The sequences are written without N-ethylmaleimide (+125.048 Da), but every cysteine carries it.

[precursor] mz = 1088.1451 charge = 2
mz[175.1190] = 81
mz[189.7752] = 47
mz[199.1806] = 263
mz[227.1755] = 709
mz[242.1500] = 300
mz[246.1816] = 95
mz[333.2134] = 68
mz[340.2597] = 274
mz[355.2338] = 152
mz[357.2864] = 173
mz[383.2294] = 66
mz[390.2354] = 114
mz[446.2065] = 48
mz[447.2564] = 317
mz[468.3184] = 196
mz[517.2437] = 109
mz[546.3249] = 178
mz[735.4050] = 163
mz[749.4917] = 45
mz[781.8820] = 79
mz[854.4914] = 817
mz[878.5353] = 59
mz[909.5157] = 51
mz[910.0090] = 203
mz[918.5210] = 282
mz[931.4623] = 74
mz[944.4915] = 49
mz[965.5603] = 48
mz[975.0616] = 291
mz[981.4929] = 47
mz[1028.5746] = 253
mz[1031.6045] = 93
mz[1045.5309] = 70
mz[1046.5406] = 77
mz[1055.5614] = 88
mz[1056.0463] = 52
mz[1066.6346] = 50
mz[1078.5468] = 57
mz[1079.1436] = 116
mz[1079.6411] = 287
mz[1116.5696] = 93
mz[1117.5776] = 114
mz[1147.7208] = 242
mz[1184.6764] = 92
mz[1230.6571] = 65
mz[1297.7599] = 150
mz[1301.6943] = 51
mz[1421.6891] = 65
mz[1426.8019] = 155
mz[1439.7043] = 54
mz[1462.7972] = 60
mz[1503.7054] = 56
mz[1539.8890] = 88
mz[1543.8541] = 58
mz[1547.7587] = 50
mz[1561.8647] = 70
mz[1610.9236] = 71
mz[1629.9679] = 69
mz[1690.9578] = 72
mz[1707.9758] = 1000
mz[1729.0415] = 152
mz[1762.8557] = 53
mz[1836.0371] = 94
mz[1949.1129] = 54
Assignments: y2 246.1816, y3 333.2134, y4 390.2354, y5 447.2564, y6 546.3249, y11 1028.5746, y12 1184.6764, y13 1297.7599, y14 1426.8019, y15 1539.8890, y16 1610.9236, y17 1707.9758, y17^2+ 854.4914, y18 1836.0371, y18^2+ 918.5210, y19 1949.1129, y19^2+ 975.0616, y20^2+ 1031.6045, b2 227.1755, b3 340.2597, b4 468.3184, b7 749.4917, b8 878.5353, b10 1147.7208, b15 1629.9679, b16 1729.0415, b19^2+ 965.5603, y17-NH3 1690.9578, y18-H2O^2+ 909.5157, y18-NH3^2+ 910.0090, a2 199.1806, precursor-H2O^2+ 1079.1436, precursor-NH3^2+ 1079.6411, int(LQ) 242.1500, int(LLQ) 355.2338
Likeliest peptide: LLLQPALELRPGTNIVGGSVK (0.99)
Mods: none; Chemical formula: C98H171N27O28; Precursor mass error: -1.4 ppm; Bond coverage: 15 of 20; Neutral mass: 2174.276 Da

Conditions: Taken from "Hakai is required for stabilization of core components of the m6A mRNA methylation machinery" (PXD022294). Sample: Drosophila melanogaster. Recorded for this sample: strain: S2R+; material: cells; genotype: control knockdown (lacZ dsRNA). The peptides come from proteins digested with trypsin. Instrument: Q Exactive Plus; fragmentation: HCD.